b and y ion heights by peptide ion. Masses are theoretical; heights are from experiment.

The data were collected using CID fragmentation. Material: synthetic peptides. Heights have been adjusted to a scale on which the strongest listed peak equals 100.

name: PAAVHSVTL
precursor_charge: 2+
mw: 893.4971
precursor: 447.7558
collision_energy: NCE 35
mz: [132.102, 169.097, 233.150, 238.634, 240.134, 282.150, 328.192, 331.685, 332.218, 339.203, 363.711, 382.208, 419.250, 476.262, 556.309, 563.294, 655.377, 662.362, 726.414, 763.410, 797.452]
RelativeIntensity: [3, 10, 55, 5, 5, 12, 1, 30, 30, 5, 1, 100, 5, 24, 8, 8, 4, 50, 20, 17, 9]
label: ["y1", "b2", "y2", "b5^2", "b3", "b6^2", "y6^2", "b7^2", "y3", "b4", "y7^2", "b8^2", "y4", "b5", "y5", "b6", "y6", "b7", "y7", "b8", "y8"]

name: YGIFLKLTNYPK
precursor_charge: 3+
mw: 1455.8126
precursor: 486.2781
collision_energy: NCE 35
mz: [147.113, 204.118, 221.092, 244.166, 261.140, 311.663, 334.176, 361.715, 368.205, 407.229, 418.257, 432.253, 481.245, 488.795, 521.272, 525.803, 562.329, 594.329, 607.334, 618.871, 622.320, 647.382, 722.424, 735.404, 835.508, 863.499, 936.555, 976.583, 1050.598, 1123.651, 1213.662]
RelativeIntensity: [1, 1, 10, 1, 1, 1, 5, 1, 2, 1, 1, 5, 1, 1, 3, 1, 48, 2, 1, 62, 4, 100, 2, 6, 1, 1, 1, 1, 1, 1, 1]
label: ["y1", "y3^2", "b2", "y2", "y4^2", "y5^2", "b3", "b6^2", "y6^2", "y3", "b7^2", "y7^2", "b4", "y8^2", "y4", "b9^2", "y9^2", "b5", "b10^2", "y10^2", "y5", "y11^2", "b6", "y6", "b7", "y7", "b8", "y8", "b9", "y9", "b10"]

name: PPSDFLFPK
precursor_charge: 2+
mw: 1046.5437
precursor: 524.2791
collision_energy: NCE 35
mz: [147.113, 195.113, 244.166, 282.145, 326.197, 391.234, 397.172, 427.226, 475.753, 504.318, 544.240, 651.386, 657.324, 766.413, 804.393, 853.445, 901.445, 950.498]
RelativeIntensity: [1, 3, 41, 5, 1, 11, 25, 1, 100, 2, 7, 18, 15, 4, 70, 21, 1, 53]
label: ["y1", "b2", "y2", "b3", "y5^2", "y3", "b4", "y7^2", "y8^2", "y4", "b5", "y5", "b6", "y6", "b7", "y7", "b8", "y8"]

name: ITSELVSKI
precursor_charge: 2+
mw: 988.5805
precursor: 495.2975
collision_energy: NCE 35
mz: [132.102, 215.139, 260.197, 280.194, 302.171, 344.716, 347.229, 388.232, 429.750, 431.214, 438.755, 446.297, 544.298, 559.381, 643.366, 688.424, 730.398, 775.456, 858.493, 876.504]
RelativeIntensity: [1, 30, 8, 1, 1, 1, 22, 2, 56, 9, 2, 23, 22, 13, 78, 7, 18, 100, 89, 17]
label: ["y1", "b2", "y2", "y5^2", "b3", "y6^2", "y3", "y7^2", "b8^2", "b4", "y8^2", "y4", "b5", "y5", "b6", "y6", "b7", "y7", "b8", "y8"]

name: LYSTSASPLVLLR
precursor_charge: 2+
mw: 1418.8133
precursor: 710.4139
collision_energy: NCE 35
mz: [277.155, 288.203, 355.750, 364.187, 399.266, 401.287, 465.234, 478.300, 500.355, 552.266, 572.340, 613.440, 623.304, 653.872, 710.336, 710.492, 797.524, 807.388, 868.561, 920.472, 955.594, 1019.541, 1056.641, 1132.625, 1143.673, 1245.709, 1306.737]
RelativeIntensity: [14, 5, 1, 8, 1, 27, 2, 1, 6, 9, 11, 1, 21, 4, 1, 1, 100, 1, 60, 2, 39, 11, 21, 4, 57, 4, 1]
label: ["b2", "y2", "y6^2", "b3", "y7^2", "y3", "b4", "y9^2", "y4", "b5", "y11^2", "y5", "b6", "y12^2", "b7", "y6", "y7", "b8", "y8", "b9", "y9", "b10", "y10", "b11", "y11", "b12", "y12"]